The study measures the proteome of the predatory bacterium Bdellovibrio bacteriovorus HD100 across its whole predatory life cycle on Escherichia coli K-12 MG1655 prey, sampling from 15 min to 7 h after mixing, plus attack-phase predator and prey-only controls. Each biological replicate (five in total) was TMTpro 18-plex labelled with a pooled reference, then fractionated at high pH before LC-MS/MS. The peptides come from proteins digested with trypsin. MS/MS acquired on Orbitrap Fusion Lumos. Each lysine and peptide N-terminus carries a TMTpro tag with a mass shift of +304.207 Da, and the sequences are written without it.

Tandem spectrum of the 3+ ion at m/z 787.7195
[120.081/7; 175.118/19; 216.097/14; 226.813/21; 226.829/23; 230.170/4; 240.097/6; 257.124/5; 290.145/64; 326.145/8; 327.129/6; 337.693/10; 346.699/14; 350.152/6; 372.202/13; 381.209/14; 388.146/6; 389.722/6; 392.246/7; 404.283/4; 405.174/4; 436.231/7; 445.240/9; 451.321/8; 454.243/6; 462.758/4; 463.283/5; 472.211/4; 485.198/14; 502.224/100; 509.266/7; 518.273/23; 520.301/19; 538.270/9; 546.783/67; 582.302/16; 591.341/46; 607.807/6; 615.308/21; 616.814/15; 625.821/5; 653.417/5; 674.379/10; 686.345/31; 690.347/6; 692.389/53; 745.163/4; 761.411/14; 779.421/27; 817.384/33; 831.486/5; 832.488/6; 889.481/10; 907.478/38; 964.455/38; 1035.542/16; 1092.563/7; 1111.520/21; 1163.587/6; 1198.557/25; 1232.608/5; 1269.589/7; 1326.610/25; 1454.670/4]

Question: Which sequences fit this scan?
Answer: SAGATSQQGASFFMAIPDDR
Confidence: 99%
Not ruled out: n/a

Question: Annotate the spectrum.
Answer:
175.12,y1
290.15,y2
405.17,y3
502.22,y4
615.31,y5
686.35,y6
817.38,y7
964.46,y8
1111.52,y9
1198.56,y10
1269.59,y11
1326.61,y12
1454.67,y13
392.25,b1
463.28,b2
520.30,b3
591.34,b4
692.39,b5
779.42,b6
907.48,b7
1035.54,b8
1092.56,b9
1163.59,b10
388.15,y3-NH3
485.20,y4-NH3
674.38,b5-H2O
761.41,b6-H2O
1232.61,b11-H2O
216.10,internal SQ
257.12,internal QQ
350.15,internal FMA
120.08,imm(F)